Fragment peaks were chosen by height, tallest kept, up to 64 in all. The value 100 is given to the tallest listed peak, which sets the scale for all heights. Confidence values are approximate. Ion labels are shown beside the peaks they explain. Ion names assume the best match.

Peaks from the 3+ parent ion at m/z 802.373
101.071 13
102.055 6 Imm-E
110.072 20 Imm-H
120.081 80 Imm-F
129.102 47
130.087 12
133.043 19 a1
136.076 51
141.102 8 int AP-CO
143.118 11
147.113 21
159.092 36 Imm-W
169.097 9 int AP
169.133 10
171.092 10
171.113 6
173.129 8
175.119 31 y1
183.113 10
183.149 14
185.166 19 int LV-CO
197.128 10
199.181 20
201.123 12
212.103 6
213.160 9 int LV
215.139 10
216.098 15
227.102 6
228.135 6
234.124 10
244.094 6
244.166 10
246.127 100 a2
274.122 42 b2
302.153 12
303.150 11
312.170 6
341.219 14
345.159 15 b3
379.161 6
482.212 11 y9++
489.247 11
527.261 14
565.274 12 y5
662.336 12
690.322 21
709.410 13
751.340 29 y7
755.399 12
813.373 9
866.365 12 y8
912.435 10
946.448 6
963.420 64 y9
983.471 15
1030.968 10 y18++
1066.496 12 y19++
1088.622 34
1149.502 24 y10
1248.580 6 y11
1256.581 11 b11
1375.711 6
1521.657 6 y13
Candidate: C(+57.02)IAPTGFHC(+57.02)LVWPDGEMSTAR [fairly confident]
Chemical formula: C104H157N29O31S3
Share of listed intensity explained: 53%
Bonds covered: 10 of 20
From protein: 2-Hydroxyacid oxidase 2 (HAO2, Q9NYQ3)
Residues whose order the peaks leave open: C1-I2, P4-H8, C9-L10, G15-E16, M17-A20

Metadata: The origin of the sample is Homo sapiens. Recorded for this sample: material: liver tissue; method: LC-MS/MS, Q Exactive HF. MS/MS fragmentation: HCD.